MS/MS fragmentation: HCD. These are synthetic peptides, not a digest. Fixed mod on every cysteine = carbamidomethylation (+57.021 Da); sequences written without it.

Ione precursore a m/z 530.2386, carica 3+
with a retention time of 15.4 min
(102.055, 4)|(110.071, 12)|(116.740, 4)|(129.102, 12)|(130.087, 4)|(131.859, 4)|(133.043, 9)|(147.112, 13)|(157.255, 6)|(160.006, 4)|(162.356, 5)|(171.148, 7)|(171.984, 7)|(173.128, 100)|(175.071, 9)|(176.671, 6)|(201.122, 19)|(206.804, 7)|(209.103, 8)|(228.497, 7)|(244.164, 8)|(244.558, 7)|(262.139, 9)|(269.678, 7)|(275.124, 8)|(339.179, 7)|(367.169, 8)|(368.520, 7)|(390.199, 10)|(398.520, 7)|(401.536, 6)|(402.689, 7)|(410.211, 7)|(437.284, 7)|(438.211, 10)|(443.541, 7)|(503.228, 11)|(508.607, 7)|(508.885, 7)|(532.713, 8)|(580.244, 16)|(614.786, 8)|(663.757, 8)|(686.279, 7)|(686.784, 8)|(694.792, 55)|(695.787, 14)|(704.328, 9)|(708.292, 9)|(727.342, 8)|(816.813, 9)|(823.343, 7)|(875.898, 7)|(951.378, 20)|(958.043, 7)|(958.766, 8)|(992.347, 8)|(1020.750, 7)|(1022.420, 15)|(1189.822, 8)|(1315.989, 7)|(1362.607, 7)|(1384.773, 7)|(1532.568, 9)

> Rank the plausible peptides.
{"SLAGTHAGADSCAGADK": "almost certain"}

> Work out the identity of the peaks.
- 110.071: imm(H)
- 129.102: y1-18
- 130.087: y1-17
- 133.043: imm(C(cam))
- 147.112: y1
- 173.128: a2
- 201.122: b2
- 209.103: int. HA
- 244.164: a3
- 262.139: y2
- 367.169: int. AGTH
- 390.199: y4
- 580.244: y12^2+
- 686.279: y15-17^2+
- 686.784: y15-17^2+ M+1
- 694.792: y15^2+
- 708.292: y7
- 951.378: y10
- 1022.420: y11

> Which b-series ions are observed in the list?
b2.

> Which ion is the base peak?
Assignment for m/z 173.128: a2, i.e. the first 2 residues (SL), charge 1+, minus CO.

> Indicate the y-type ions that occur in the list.
y1, y2, y4, y7, y10, y11, y12 and y15.